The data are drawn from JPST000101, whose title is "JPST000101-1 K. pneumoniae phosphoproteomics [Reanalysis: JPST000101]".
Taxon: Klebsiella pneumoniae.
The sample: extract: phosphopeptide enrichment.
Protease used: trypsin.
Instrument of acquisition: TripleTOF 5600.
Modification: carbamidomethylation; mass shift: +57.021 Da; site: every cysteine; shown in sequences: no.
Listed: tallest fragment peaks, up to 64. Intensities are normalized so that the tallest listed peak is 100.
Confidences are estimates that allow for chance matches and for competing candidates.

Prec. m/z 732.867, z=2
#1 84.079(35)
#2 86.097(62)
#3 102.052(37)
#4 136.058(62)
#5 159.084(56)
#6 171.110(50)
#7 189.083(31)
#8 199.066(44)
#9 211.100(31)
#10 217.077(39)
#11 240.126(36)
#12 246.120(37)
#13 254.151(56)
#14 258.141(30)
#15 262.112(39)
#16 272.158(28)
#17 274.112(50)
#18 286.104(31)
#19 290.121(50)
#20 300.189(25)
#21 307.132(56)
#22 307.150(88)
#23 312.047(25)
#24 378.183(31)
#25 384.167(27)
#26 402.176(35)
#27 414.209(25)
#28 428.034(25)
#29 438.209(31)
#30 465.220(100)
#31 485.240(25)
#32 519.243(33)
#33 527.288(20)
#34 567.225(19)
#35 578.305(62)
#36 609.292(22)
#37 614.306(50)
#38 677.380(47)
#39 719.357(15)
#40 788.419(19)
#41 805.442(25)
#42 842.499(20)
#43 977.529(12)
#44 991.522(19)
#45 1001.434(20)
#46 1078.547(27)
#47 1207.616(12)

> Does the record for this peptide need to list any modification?
No, none to report.

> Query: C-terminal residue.
Lysine, i.e. K.

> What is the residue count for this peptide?
A total of 13 residues.

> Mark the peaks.
ion	m/z
Imm-L/I	86.10
b2	171.11
b3	258.14
y2-NH3	290.12
y2	307.15
y3	378.18
y4	465.22
y5	578.31
y6	677.38
y7-NH3	788.42
y7	805.44
y8	991.52
y9	1078.55
y10	1207.62

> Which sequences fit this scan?
LGSESWQVLSACK
Confidence in the match: 0.99

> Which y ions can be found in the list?
y2, y3, y4, y5, y6, y7, y8, y9 and y10.

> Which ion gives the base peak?
The ion y4 gives the peak at m/z 465.220; it corresponds to the last 4 residues (SACK), charge 1+.